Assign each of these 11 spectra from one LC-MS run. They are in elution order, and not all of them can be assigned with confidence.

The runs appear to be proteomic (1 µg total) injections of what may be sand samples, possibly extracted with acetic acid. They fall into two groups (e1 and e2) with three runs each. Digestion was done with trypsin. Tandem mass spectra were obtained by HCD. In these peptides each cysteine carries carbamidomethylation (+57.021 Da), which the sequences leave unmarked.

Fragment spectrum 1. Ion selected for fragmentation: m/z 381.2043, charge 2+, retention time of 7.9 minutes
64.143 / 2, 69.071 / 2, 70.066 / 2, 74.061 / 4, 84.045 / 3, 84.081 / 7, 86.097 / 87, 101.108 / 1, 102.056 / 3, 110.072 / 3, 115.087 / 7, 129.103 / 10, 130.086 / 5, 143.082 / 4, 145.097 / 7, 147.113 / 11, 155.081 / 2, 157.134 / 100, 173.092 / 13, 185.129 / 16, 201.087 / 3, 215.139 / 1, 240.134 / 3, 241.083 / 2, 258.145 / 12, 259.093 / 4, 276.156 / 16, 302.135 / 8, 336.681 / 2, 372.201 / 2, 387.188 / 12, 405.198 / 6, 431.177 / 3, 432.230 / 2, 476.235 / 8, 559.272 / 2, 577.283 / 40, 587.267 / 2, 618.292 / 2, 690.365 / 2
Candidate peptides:
  AITAEEK | fairly confident
Fragment assignments: 147.113: y(1), 276.156: y(2), 405.198: y(3), 476.235: y(4), 577.283: y(5), 690.365: y(6), 185.129: b(2), 129.103: y(1)-H2O, 130.086: y(1)-NH3, 258.145: y(2)-H2O, 387.188: y(3)-H2O, 559.272: y(5)-H2O, 336.681: y(6)-H2O^2, 157.134: a(2), 372.201: parent-H2O^2, 145.097: internal-TA-CO, 155.081: internal-TA-H2O, 173.092: internal-TA, 201.087: internal-AE, 215.139: internal-IT, 241.083: internal-EE-H2O, 259.093: internal-EE, 302.135: internal-TAE, 431.177: internal-TAEE, 74.061: T immonium, 84.045: E-H2O immonium, 84.081: K-NH3 immonium, 86.097: L/I immonium, 101.108: K immonium, 102.056: E immonium

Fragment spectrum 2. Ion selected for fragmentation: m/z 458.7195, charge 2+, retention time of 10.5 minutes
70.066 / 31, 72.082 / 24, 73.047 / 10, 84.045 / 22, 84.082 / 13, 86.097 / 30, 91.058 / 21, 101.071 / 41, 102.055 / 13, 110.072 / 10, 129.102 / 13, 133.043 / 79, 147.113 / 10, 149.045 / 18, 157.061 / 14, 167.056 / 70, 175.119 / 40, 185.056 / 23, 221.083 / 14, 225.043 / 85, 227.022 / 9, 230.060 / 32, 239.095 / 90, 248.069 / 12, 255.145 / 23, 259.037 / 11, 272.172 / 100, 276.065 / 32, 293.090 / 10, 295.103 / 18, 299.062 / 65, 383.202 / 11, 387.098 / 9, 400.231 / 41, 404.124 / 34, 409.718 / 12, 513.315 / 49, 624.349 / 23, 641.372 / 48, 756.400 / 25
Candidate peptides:
  CDQLQPR | confident
Fragment assignments: 175.119: y(1), 272.172: y(2), 400.231: y(3), 513.315: y(4), 641.372: y(5), 756.400: y(6), 276.065: b(2), 404.124: b(3), 255.145: y(2)-NH3, 383.202: y(3)-NH3, 624.349: y(5)-NH3, 387.098: b(3)-NH3, 133.043: a(1), 248.069: a(2), 70.066: P immonium, 84.045: Q-NH3 immonium, 86.097: L/I immonium, 101.071: Q immonium

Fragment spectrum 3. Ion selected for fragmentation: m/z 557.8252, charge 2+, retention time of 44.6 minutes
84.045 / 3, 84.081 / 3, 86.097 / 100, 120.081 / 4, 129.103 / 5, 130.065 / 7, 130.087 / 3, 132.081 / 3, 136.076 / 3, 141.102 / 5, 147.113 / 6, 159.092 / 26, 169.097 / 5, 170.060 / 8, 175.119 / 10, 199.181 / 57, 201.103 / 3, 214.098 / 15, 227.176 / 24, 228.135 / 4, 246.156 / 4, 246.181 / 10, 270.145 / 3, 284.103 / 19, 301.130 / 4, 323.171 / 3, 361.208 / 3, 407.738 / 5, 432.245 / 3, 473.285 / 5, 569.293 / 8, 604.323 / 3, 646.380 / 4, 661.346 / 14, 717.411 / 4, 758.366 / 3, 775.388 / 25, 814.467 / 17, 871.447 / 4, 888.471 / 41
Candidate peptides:
  LILNGMNIAR | confident
Fragment assignments: 175.119: y(1), 246.156: y(2), 473.285: y(4), 604.323: y(5), 661.346: y(6), 775.388: y(7), 888.471: y(8), 227.176: b(2), 758.366: y(7)-NH3, 871.447: y(8)-NH3, 199.181: a(2), 228.135: internal-LN, 86.097: L/I immonium
Likely also present: WNPATLADVK, charge 2, m/z 557.80; its peaks: 147.113: y(1), 246.181: y(2), 301.130: b(2), 361.208: y(3), 432.245: y(4), 646.380: y(6), 717.411: y(7), 814.467: y(8)

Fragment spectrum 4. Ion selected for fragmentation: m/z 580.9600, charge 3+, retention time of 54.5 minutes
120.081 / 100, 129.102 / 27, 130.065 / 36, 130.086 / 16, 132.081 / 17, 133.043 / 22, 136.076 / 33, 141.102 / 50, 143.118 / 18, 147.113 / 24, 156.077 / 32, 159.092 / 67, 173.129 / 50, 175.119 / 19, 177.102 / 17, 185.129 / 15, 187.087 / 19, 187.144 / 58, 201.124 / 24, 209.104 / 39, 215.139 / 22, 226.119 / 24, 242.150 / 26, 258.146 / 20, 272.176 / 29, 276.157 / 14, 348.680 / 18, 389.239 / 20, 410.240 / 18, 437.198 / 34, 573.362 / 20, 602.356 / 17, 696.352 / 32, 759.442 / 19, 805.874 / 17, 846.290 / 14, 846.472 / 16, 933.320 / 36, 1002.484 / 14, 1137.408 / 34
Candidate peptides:
  HAPMISDETWAIIEK | confident
Fragment assignments: 147.113: y(1), 276.157: y(2), 389.239: y(3), 573.362: y(5), 759.442: y(6), 209.104: b(2), 437.198: b(4), 129.102: y(1)-H2O, 130.086: y(1)-NH3, 258.146: y(2)-H2O, 159.092: W immonium

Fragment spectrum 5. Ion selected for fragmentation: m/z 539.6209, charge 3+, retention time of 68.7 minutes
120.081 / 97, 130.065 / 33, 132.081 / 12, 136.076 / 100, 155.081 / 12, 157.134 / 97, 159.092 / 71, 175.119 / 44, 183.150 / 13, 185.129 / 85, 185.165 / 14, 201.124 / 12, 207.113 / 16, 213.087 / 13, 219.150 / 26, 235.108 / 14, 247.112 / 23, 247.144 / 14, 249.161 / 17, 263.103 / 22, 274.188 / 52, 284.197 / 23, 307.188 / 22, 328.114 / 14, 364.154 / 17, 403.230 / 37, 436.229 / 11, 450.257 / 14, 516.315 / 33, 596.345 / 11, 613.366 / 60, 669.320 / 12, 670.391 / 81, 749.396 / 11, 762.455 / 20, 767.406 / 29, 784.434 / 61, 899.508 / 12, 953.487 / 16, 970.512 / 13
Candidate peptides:
  ALVFDTWNGPLEVR | confident
Fragment assignments: 175.119: y(1), 274.188: y(2), 403.230: y(3), 516.315: y(4), 613.366: y(5), 307.188: y(5)^2, 670.391: y(6), 784.434: y(7), 970.512: y(8), 185.129: b(2), 284.197: b(3), 596.345: y(5)-NH3, 767.406: y(7)-NH3, 953.487: y(8)-NH3, 157.134: a(2), 155.081: internal-GP, 219.150: internal-VF-CO, 235.108: internal-FD-CO, 247.144: internal-VF, 263.103: internal-FD, 364.154: internal-FDT, 120.081: F immonium, 159.092: W immonium

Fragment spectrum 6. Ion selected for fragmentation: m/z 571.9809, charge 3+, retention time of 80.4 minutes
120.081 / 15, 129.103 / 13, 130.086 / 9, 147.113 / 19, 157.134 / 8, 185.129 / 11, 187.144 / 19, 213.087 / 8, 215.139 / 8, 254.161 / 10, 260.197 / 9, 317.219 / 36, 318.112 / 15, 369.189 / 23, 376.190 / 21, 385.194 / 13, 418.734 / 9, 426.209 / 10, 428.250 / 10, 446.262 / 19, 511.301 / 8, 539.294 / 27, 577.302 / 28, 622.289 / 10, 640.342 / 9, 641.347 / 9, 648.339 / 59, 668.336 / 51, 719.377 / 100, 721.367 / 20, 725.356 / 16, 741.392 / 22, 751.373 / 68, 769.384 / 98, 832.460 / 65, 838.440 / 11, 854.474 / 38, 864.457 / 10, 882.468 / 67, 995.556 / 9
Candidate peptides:
  RPDGLETIIAAMEGLK | confident
Fragment assignments: 147.113: y(1), 260.197: y(2), 317.219: y(3), 446.262: y(4), 577.302: y(5), 648.339: y(6), 719.377: y(7), 832.460: y(8), 254.161: b(2), 369.189: b(3), 426.209: b(4), 539.294: b(5), 668.336: b(6), 769.384: b(7), 385.194: b(7)^2, 882.468: b(8), 995.556: b(9), 129.103: y(1)-H2O, 130.086: y(1)-NH3, 428.250: y(4)-H2O, 751.373: b(7)-H2O, 376.190: b(7)-H2O^2, 864.457: b(8)-H2O, 511.301: a(5), 640.342: a(6), 741.392: a(7), 854.474: a(8), 157.134: internal-IA-CO, 185.129: internal-IA, 187.144: internal-TI-CO, 213.087: internal-PD, 215.139: internal-TI, 318.112: internal-MEG

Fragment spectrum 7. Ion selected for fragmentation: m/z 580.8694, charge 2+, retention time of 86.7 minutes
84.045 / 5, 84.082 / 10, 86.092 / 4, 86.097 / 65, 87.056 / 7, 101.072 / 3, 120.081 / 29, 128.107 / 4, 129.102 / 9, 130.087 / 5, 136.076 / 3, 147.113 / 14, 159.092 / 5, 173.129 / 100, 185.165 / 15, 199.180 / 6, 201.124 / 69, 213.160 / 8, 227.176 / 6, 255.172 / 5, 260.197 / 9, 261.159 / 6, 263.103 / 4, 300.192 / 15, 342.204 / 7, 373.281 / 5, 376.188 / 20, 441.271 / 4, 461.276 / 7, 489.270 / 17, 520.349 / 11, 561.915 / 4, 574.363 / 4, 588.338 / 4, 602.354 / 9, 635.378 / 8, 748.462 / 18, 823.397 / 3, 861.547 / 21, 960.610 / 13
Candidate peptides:
  SLVLLDFLIK | confident
Fragment assignments: 147.113: y(1), 260.197: y(2), 373.281: y(3), 520.349: y(4), 635.378: y(5), 748.462: y(6), 861.547: y(7), 960.610: y(8), 201.124: b(2), 300.192: b(3), 129.102: y(1)-H2O, 130.087: y(1)-NH3, 173.129: a(2), 185.165: internal-LV-CO, 199.180: internal-LL-CO, 213.160: internal-LV, 227.176: internal-LL, 261.159: internal-FL, 263.103: internal-DF, 342.204: internal-LLD, 376.188: internal-LDF, 441.271: internal-VLLD, 489.270: internal-LLDF, 84.082: K-NH3 immonium, 86.097: L/I immonium, 120.081: F immonium

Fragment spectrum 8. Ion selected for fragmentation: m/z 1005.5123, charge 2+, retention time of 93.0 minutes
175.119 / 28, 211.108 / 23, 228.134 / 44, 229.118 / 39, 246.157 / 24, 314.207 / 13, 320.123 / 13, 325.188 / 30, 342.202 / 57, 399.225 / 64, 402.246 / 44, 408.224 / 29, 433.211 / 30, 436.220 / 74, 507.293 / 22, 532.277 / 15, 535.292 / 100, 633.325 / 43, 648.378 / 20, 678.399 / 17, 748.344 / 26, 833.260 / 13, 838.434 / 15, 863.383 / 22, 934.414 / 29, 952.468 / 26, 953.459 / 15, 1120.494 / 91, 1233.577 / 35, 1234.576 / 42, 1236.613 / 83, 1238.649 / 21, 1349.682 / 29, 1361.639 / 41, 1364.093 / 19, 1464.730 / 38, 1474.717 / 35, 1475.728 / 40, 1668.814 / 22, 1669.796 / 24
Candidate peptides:
  (+42.01)-SVLGFDIGNLNCYIGVAR | confident
Fragment assignments: 175.119: y(1), 246.157: y(2), 402.246: y(4), 678.399: y(6), 838.434: y(7), 952.468: y(8), 1236.613: y(11), 1464.730: y(13), 1668.814: y(15), 229.118: b(2), 342.202: b(3), 399.225: b(4), 211.108: b(2)-H2O, 314.207: a(3), 228.134: internal-GVA, 320.123: internal-GFD, 433.211: internal-LGFD

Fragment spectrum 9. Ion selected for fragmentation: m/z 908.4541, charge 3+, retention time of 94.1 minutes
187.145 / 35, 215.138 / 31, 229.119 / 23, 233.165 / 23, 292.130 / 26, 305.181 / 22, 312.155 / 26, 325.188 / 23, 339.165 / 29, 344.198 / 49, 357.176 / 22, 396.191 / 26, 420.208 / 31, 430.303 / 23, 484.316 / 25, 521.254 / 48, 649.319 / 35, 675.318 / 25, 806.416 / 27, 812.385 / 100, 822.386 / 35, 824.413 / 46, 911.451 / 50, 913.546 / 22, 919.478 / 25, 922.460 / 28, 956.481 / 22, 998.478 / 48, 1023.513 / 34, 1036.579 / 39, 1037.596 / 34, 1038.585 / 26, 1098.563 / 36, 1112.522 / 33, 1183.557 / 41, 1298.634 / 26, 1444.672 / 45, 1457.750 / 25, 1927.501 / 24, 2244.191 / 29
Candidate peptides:
  ITFFVDTLQTLFNANSVYQTDASK | fairly confident
Fragment assignments: 305.181: y(3), 420.208: y(4), 521.254: y(5), 649.319: y(6), 812.385: y(7), 911.451: y(8), 998.478: y(9), 1112.522: y(10), 1183.557: y(11), 1444.672: y(13), 215.138: b(2), 824.413: b(7), 344.198: b(3)-H2O, 806.416: b(7)-H2O, 919.478: b(8)-H2O, 187.145: a(2), 292.130: internal-YQ, 396.191: internal-TFF

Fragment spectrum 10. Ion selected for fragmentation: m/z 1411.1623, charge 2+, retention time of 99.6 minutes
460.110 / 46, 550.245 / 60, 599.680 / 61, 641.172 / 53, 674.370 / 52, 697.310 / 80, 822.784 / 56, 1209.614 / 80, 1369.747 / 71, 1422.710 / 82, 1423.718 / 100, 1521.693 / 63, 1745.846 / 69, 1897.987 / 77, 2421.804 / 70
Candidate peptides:
  FDCLCDLYNVVNVTQAVIFCNTR | tentative
Fragment assignments: 550.245: y(4), 697.310: y(5), 1209.614: y(10), 1422.710: y(12), 1897.987: y(16), 1423.718: y(12) isotope

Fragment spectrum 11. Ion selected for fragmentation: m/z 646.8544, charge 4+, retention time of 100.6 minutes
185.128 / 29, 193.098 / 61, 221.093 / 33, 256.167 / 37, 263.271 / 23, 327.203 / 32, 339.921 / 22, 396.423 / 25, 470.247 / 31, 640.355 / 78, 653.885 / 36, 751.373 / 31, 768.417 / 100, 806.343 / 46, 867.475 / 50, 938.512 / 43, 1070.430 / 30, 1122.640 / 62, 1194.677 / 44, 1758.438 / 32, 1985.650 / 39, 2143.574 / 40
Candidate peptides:
  GYITLWTGIDSAIAALAVQGIASHR | fairly confident
Fragment assignments: 470.247: y(4), 640.355: y(6), 768.417: y(7), 867.475: y(8), 938.512: y(9), 1122.640: y(11), 653.885: y(13)^2, 221.093: b(2), 751.373: y(7)-NH3, 193.098: a(2), 185.128: internal-AI, 256.167: internal-AIA, 327.203: internal-AIAA